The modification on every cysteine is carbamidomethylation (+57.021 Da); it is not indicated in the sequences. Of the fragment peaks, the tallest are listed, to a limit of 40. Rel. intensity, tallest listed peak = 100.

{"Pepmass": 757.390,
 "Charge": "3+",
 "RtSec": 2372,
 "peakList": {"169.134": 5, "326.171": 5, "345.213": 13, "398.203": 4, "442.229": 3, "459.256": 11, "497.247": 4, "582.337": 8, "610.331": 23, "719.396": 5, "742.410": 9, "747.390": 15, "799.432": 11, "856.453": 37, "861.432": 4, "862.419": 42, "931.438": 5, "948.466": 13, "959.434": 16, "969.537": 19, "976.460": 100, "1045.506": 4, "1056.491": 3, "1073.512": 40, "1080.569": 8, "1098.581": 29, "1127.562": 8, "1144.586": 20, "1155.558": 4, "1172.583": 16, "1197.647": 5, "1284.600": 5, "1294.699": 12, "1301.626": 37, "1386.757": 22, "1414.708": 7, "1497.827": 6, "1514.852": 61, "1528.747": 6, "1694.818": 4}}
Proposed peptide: DRGPALHDNPVELGGPSVNPTK - almost certain
Molecular formula: C97H156N30O33
Bond coverage: 13 of 21
Precursor neutral mass: 2269.148 Da
Order taken from the database: D1-A5, P16-V18, P20-K22
Annotation: internal-PVE 326.171 | y3 345.213 | internal-PSVN 398.203 | y4-NH3 442.229 | y4 459.256 | b5 497.247 | a6 582.337 | b6 610.331 | a7 719.396 | y7 742.410 | b7 747.390 | y8 799.432 | y9 856.453 | b8 862.419 | a9 948.466 | b9-NH3 959.434 | y10 969.537 | b9 976.460 | b10-NH3 1056.491 | b10 1073.512 | y11-H2O 1080.569 | y11 1098.581 | a11 1144.586 | b11-NH3 1155.558 | b11 1172.583 | y12 1197.647 | b12-NH3 1284.600 | y13 1294.699 | b12 1301.626 | b13 1414.708 | b15 1528.747 | b17-H2O 1694.818

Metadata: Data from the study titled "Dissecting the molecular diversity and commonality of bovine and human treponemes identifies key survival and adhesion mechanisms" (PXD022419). The protease here was trypsin. Instrument: Q Exactive.